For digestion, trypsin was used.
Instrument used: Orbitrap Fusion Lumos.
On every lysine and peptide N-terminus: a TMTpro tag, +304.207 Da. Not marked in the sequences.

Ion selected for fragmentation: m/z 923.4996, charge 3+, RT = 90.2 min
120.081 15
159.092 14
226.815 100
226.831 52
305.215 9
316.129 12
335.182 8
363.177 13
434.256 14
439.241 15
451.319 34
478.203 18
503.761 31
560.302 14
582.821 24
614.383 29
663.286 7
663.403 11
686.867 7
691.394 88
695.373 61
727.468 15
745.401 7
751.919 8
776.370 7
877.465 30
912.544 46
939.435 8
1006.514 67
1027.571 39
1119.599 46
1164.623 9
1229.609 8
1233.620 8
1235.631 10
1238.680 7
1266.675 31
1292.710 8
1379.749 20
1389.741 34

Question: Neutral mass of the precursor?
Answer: Multiplying (m/z − 1.00728) by 3 gives a neutral mass of 2767.477 Da.

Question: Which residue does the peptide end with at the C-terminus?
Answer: Lysine [K].

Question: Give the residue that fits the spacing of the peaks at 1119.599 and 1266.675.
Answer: Peak-to-peak difference 147.076; matches phenylalanine (F), residue mass 147.068.

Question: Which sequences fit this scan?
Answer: ESGIWELFIPGAHN[Deamidated]GQLYK
Probability: 99%

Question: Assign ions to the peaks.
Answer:
F immonium: 120.081
W immonium: 159.092
intact tag: 305.215
internal-WE: 316.129
internal-PGAH: 363.177
b1: 434.256
y1: 451.319
internal-PGAHN[Deamidated]: 478.203
b3-H2O: 560.302
y7^2+: 582.821
y2: 614.383
a4: 663.403
y10-NH3^2+: 686.867
b4: 691.394
y10^2+: 695.373
y3: 727.468
y11^2+: 751.919
b5: 877.465
y5: 912.544
b6: 1006.514
y6: 1027.571
b7: 1119.599
y7: 1164.623
a8: 1238.680
b8: 1266.675
b9: 1379.749
y10: 1389.741

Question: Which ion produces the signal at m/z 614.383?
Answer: m/z 614.383 = y2; the last 2 residues (YK), charge 1+.

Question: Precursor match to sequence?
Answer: m/z (calc) = 923.5016; error = -2.2 ppm.

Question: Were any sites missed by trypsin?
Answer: No missed sites.